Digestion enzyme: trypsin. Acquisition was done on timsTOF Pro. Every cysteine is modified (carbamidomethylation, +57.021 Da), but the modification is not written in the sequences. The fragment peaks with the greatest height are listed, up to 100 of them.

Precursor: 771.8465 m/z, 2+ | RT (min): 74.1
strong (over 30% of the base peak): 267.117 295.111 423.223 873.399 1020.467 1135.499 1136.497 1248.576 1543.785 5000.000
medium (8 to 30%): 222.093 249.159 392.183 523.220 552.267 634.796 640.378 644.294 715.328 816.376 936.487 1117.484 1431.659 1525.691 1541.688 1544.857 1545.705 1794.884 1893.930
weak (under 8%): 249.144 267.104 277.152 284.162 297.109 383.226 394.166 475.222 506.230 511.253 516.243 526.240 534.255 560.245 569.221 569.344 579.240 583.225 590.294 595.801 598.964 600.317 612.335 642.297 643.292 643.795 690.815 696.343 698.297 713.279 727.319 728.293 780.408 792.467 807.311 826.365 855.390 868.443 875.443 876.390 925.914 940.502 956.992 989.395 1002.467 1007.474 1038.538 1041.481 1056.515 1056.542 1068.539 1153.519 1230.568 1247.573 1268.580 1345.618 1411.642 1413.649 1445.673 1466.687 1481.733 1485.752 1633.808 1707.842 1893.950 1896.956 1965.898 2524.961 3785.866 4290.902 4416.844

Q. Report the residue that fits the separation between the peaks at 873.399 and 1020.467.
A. The gap amounts to 147.068; the matching residue is phenylalanine (F) at residue mass 147.068.

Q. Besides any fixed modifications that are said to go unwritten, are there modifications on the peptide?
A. None to report.

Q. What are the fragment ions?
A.
- 423.22: y3
- 552.27: y4
- 715.33: y5
- 816.38: y6
- 873.40: y7
- 1020.47: y8
- 1135.50: y9
- 1248.58: y10
- 1411.64: y11
- 295.11: b2
- 523.22: b4
- 727.32: b6
- 534.26: y4-H2O
- 698.30: y5-NH3
- 855.39: y7-H2O
- 1002.47: y8-H2O
- 1117.48: y9-H2O
- 1230.57: y10-H2O
- 267.12: a2
- 392.18: int(YID)
- 569.22: int(YEFE)

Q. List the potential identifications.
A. MYIDFGTYEFEK (0.99)

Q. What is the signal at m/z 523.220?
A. Peak at m/z 523.220, assigned b4: the first 4 residues (MYID), charge 1+.

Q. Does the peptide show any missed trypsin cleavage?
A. Count: 0.